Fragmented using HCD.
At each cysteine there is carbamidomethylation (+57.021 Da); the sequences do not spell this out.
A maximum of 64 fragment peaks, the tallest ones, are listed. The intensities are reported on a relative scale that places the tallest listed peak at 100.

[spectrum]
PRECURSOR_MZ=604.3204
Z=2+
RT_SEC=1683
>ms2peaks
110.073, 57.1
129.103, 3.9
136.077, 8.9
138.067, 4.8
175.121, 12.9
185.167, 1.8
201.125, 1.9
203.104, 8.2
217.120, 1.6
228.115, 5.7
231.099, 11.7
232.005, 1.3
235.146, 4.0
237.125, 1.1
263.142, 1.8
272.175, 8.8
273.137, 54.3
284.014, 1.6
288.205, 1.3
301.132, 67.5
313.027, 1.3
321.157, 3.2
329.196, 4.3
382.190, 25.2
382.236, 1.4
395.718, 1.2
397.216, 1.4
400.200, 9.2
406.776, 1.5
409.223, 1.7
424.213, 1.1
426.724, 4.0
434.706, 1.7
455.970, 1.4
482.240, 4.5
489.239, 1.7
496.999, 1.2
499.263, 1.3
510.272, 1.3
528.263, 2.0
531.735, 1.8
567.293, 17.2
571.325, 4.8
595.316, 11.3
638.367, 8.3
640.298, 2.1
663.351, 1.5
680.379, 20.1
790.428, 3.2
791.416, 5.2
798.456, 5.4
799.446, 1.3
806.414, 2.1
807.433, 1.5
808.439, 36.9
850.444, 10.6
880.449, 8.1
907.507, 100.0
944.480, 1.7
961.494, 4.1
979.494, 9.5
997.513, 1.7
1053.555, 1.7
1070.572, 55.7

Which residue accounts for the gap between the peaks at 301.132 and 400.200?
Delta = 99.068; match: valine (V) (residue mass 99.068).

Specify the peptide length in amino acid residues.
A total of 10 residues.

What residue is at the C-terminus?
Arginine [R].

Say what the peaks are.
175.121,y1 +R
409.223,y3 +AY
510.272,y4 +T
567.293,y5 +G
680.379,y6 +L
808.439,y7 +Q
907.507,y8 +V
1070.572,y9 +Y
301.132,b2 +HY
400.200,b3 +V
528.263,b4 +Q
321.157,y2-NH3
663.351,y6-NH3
790.428,y7-H2O
791.416,y7-NH3
395.718,y7-H2O(2+)
1053.555,y9-NH3
382.190,b3-H2O
426.724,b8-H2O(2+)
273.137,a2
595.316,p-H2O(2+)
235.146,int. YV-CO
263.142,int. YV
110.073,Imm-H
136.077,Imm-Y

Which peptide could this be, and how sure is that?
HYVQLGTAYR
Chance of being right: 99%

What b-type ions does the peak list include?
b2, b3 and b4.

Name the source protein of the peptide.
5'-nucleotidase domain-containing protein 2 (NT5DC2, Q9H857), residues 137 to 146.